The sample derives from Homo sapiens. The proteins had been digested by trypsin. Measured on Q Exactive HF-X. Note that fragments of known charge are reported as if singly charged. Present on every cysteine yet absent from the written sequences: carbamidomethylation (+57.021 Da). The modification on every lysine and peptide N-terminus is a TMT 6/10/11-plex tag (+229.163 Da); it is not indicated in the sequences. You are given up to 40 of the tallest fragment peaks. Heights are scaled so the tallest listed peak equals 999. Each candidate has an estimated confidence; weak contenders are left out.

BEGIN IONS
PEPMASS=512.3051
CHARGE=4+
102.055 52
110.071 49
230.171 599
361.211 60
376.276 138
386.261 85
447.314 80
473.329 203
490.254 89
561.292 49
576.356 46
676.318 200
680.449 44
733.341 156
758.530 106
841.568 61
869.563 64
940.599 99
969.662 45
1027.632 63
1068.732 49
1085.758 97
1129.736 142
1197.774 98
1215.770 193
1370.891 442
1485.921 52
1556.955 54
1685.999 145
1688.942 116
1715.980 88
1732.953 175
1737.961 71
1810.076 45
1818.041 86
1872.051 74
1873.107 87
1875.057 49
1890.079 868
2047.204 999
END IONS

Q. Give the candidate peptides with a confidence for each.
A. MEADGVEVKRPK - near certain

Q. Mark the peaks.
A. {"102.055": "E immonium", "230.171": "intact tag", "361.211": "b1", "376.276": "y1", "473.329": "y2", "490.254": "b2", "561.292": "b3", "676.318": "b4", "733.341": "b5", "969.662": "y4-NH3", "1068.732": "y5-NH3", "1085.758": "y5", "1197.774": "y6-NH3", "1370.891": "y8", "1485.921": "y9", "1556.955": "y10", "1685.999": "y11"}

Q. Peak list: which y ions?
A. y1, y2, y5, y8, y9, y10 and y11.